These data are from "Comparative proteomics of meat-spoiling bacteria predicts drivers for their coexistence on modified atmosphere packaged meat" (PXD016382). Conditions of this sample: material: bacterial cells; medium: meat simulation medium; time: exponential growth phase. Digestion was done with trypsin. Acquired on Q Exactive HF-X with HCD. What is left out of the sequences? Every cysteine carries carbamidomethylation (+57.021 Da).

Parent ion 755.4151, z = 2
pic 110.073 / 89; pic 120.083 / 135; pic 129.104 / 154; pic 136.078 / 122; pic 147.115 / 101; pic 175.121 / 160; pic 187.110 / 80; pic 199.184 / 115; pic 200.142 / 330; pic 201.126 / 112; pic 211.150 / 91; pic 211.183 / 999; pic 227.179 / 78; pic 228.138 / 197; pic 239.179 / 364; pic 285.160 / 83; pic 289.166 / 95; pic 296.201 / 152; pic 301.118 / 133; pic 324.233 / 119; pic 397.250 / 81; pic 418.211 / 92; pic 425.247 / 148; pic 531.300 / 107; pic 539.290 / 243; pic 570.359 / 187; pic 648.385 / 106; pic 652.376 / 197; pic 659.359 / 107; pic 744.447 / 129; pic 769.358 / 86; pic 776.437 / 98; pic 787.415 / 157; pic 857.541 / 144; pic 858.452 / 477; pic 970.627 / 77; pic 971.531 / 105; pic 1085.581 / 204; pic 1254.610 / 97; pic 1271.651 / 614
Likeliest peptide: [Delta:H(2)C(2)]-LVGENIAQQLENR
Estimated probability: 85%
Next best: none
Mass error: +13.9 ppm; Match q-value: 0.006; Protein: Small ribosomal subunit protein uS3 (rpsC, A0A1D2KUI7); Protein positions: 114-126; Taxon: Brochothrix thermosphacta; Order taken from the database: L1-V2
Explained peaks:
175.121	y1
200.142	int. NI-CO
211.183	a2
228.138	int. NI
239.179	b2
289.166	y2
296.201	b3
301.118	int. GEN
397.250	a4
418.211	y3
425.247	b4
531.300	y4
539.290	b5
652.376	b6
659.359	y5
787.415	y6
858.452	y7
1085.581	y9
1271.651	y11